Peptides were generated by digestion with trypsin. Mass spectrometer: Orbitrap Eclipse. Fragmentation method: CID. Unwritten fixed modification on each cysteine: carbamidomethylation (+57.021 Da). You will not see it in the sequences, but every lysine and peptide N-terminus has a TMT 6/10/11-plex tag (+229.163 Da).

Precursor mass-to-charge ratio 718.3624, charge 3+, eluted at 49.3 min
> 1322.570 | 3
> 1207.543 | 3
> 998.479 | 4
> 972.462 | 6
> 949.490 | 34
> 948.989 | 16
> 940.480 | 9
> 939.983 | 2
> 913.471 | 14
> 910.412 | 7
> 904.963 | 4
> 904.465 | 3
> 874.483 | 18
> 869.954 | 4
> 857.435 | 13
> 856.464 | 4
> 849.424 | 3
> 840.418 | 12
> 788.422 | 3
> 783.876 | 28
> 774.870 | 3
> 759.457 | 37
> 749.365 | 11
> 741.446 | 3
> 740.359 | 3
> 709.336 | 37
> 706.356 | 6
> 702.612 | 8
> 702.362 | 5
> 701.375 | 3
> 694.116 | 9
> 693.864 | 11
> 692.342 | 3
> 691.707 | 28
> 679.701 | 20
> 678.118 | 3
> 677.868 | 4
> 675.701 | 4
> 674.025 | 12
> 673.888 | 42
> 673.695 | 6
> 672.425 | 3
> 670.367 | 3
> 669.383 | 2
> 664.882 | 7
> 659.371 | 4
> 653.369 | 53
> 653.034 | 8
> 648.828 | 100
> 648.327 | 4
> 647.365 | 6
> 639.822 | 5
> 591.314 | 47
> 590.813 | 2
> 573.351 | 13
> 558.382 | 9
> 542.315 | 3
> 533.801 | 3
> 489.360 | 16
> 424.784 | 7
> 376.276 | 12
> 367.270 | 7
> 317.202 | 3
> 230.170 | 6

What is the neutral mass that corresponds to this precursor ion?
That works out to 2152.065 Da: (m/z − 1.00728) × 3.

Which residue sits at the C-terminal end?
The residue is lysine (K).

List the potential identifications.
SYNDKDDSNS[Phospho]LK
Estimated confidence: 99%

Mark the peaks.
648.828  b7++
591.314  b6++
673.888  y8-H3PO4++
709.336  b4
759.457  y5-H3PO4
783.876  b10-H3PO4++
874.483  y6-H3PO4
489.360  y2
857.435  y5
376.276  y1
749.365  b9++
558.382  y3-H3PO4
972.462  y6
230.170  intact tag
702.362  int(NDKD)
639.822  b7-H2O++
869.954  y11-H3PO4++
672.425  y4-H3PO4
788.422  y10-H3PO4++
533.801  b5++
317.202  b1
740.359  b9-H2O++
692.342  b8++